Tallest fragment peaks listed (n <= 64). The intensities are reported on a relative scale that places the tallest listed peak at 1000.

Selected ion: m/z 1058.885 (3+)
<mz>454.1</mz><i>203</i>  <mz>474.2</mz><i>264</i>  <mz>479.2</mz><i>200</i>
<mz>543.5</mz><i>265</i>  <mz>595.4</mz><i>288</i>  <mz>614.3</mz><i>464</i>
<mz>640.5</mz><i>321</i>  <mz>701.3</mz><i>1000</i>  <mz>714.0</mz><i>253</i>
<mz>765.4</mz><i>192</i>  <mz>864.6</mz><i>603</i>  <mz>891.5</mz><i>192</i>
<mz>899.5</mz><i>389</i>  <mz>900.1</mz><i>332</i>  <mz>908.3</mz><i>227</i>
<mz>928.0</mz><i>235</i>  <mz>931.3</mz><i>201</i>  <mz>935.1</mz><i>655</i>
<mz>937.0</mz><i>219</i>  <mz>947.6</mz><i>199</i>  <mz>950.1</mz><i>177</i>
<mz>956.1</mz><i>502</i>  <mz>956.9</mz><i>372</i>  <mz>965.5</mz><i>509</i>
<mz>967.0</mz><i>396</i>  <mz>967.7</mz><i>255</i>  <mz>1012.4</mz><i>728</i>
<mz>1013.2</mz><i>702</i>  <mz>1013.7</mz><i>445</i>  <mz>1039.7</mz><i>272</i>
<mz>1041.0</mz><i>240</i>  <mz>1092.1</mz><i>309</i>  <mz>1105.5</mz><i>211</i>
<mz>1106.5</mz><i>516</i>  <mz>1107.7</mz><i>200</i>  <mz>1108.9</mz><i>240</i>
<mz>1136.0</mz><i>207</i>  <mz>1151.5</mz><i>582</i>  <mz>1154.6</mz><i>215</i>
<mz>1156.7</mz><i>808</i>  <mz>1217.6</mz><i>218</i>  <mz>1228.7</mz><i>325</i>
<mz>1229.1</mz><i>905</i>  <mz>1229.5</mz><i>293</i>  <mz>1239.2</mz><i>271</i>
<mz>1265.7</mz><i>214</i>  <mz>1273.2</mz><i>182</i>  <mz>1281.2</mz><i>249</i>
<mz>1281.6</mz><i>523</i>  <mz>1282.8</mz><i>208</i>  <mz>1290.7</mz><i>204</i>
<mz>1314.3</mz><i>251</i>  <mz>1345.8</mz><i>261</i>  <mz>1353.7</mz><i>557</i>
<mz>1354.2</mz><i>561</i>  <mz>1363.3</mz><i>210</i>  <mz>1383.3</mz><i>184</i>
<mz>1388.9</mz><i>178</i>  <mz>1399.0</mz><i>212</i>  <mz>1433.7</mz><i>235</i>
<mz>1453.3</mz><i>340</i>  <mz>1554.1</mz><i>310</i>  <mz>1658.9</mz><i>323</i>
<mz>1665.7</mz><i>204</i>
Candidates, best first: {"(tmtpro)-HFYFPTPTVLC(cam)NEIWTYSYK(tmtpro)": 0.90}
Chemical formula: C140[13C]14H218N28[15N]4O38S
Calculated mass: 3173.6182 Da
Organism: Macaca mulatta
Precursor neutral mass: 3173.633 Da
Residues whose order the peaks leave open: H1-F4, P5-T6, P7-E13, Y19-K20
Identified fragments:
<mz>454.1</mz><i>203</i>[?]  <mz>474.2</mz><i>264</i>[?]  <mz>479.2</mz><i>200</i>[?]
<mz>543.5</mz><i>265</i>[?]  <mz>595.4</mz><i>288</i>[?]  <mz>614.3</mz><i>464</i>[y(2)]
<mz>640.5</mz><i>321</i>[?]  <mz>701.3</mz><i>1000</i>[y(3)]  <mz>714.0</mz><i>253</i>[?]
<mz>765.4</mz><i>192</i>[?]  <mz>864.6</mz><i>603</i>[y(4)]  <mz>891.5</mz><i>192</i>[?]
<mz>899.5</mz><i>389</i>[b(4)]  <mz>900.1</mz><i>332</i>[?]  <mz>908.3</mz><i>227</i>[?]
<mz>928.0</mz><i>235</i>[?]  <mz>931.3</mz><i>201</i>[?]  <mz>935.1</mz><i>655</i>[?]
<mz>937.0</mz><i>219</i>[?]  <mz>947.6</mz><i>199</i>[?]  <mz>950.1</mz><i>177</i>[?]
<mz>956.1</mz><i>502</i>[b(13)^2+]  <mz>956.9</mz><i>372</i>[?]  <mz>965.5</mz><i>509</i>[y(5)]
<mz>967.0</mz><i>396</i>[?]  <mz>967.7</mz><i>255</i>[?]  <mz>1012.4</mz><i>728</i>[b(14)^2+]
<mz>1013.2</mz><i>702</i>[?]  <mz>1013.7</mz><i>445</i>[?]  <mz>1039.7</mz><i>272</i>[y(14)^2+]
<mz>1041.0</mz><i>240</i>[?]  <mz>1092.1</mz><i>309</i>[?]  <mz>1105.5</mz><i>211</i>[b(15)^2+]
<mz>1106.5</mz><i>516</i>[?]  <mz>1107.7</mz><i>200</i>[?]  <mz>1108.9</mz><i>240</i>[?]
<mz>1136.0</mz><i>207</i>[?]  <mz>1151.5</mz><i>582</i>[y(6)]  <mz>1154.6</mz><i>215</i>[?]
<mz>1156.7</mz><i>808</i>[?]  <mz>1217.6</mz><i>218</i>[?]  <mz>1228.7</mz><i>325</i>[b(17)-H2O^2+]
<mz>1229.1</mz><i>905</i>[?]  <mz>1229.5</mz><i>293</i>[?]  <mz>1239.2</mz><i>271</i>[?]
<mz>1265.7</mz><i>214</i>[?]  <mz>1273.2</mz><i>182</i>[?]  <mz>1281.2</mz><i>249</i>[?]
<mz>1281.6</mz><i>523</i>[b(18)^2+]  <mz>1282.8</mz><i>208</i>[?]  <mz>1290.7</mz><i>204</i>[?]
<mz>1314.3</mz><i>251</i>[?]  <mz>1345.8</mz><i>261</i>[?]  <mz>1353.7</mz><i>557</i>[b(19)-H2O^2+]
<mz>1354.2</mz><i>561</i>[?]  <mz>1363.3</mz><i>210</i>[?]  <mz>1383.3</mz><i>184</i>[?]
<mz>1388.9</mz><i>178</i>[?]  <mz>1399.0</mz><i>212</i>[?]  <mz>1433.7</mz><i>235</i>[?]
<mz>1453.3</mz><i>340</i>[?]  <mz>1554.1</mz><i>310</i>[?]  <mz>1658.9</mz><i>323</i>[?]
<mz>1665.7</mz><i>204</i>[?]

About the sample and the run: Sampled organism(s): Macaca mulatta. Experimental condition: run type: fraction series; material: seminal fluid; mixed conditions: pre-THC, moderate THC, heavy THC and post-discontinuation samples plus pooled reference. Cleavage enzyme: trypsin. Instrument used: Orbitrap Fusion. Fragment m/z values are accurate only to about 0.5.